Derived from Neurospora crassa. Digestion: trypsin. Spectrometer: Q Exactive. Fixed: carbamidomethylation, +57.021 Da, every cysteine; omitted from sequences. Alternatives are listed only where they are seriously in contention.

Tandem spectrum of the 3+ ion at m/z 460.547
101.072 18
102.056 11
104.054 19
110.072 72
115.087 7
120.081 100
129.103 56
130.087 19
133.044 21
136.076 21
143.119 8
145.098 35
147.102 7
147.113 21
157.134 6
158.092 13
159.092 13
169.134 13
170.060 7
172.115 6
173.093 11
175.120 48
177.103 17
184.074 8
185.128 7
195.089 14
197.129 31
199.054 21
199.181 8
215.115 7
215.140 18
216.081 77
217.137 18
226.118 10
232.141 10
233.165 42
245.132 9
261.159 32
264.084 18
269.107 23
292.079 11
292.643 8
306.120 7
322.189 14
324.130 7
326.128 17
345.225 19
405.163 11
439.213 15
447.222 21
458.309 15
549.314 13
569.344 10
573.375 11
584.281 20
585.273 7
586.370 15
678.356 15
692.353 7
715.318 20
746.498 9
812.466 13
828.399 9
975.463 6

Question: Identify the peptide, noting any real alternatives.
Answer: CMLFLMHGENK (99%)

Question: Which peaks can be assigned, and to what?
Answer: 120.081 F immonium, 110.072 H immonium, 129.103 y1-H2O, 261.159 y2, 133.044 a1, 447.222 y4, 147.113 y1, 715.318 y6, 584.281 y5, 130.087 y1-NH3, 104.054 M immonium, 264.084 a2, 326.128 internal MHG, 439.213 internal LMHG, 292.079 b2, 102.056 E immonium, 405.163 b3, 828.399 y7, 292.643 y5++, 306.120 internal HGE-H2O, 324.130 internal HGE, 975.463 y8

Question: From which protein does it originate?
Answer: ABC transporter (NCU05226, Q7S8I2), residues 577 to 587.

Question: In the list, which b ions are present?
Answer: b2 and b3.

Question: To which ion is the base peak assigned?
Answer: m/z 120.081, ion F immonium, the immonium ion of phenylalanine.